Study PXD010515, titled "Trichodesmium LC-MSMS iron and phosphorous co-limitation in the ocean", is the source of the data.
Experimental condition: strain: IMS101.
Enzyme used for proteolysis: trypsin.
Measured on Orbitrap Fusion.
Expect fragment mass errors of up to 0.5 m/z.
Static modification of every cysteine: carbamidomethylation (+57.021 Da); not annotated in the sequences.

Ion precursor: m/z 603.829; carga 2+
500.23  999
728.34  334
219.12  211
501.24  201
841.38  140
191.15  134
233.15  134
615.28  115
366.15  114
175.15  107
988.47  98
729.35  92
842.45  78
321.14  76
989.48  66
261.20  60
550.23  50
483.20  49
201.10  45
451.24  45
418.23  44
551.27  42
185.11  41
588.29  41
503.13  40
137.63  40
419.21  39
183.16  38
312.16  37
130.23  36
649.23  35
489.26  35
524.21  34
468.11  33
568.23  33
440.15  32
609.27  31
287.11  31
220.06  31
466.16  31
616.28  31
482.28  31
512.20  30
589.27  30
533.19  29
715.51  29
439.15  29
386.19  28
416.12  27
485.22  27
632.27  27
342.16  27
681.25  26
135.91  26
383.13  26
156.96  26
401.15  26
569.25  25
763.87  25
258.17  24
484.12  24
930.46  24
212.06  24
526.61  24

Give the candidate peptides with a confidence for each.
FAFIIDPIDR
Reliability: 99%

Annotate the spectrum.
175.15 y1, 500.23 y4, 615.28 y5, 728.34 y6, 841.38 y7, 988.47 y8, 219.12 b2, 366.15 b3, 386.19 y3-NH3, 482.28 y4-H2O, 483.20 y4-NH3, 201.10 b2-H2O, 191.15 a2, 451.24 a4, 501.24 y4+i, 616.28 y5+i, 729.35 y6+i, 842.45 y7+i, 989.48 y8+i

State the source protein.
Glutathione synthetase (gshB, Q10X16), residues 3 to 12.

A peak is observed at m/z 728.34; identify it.
At m/z 728.34: y6, corresponding to the last 6 residues (IDPIDR), charge 1+.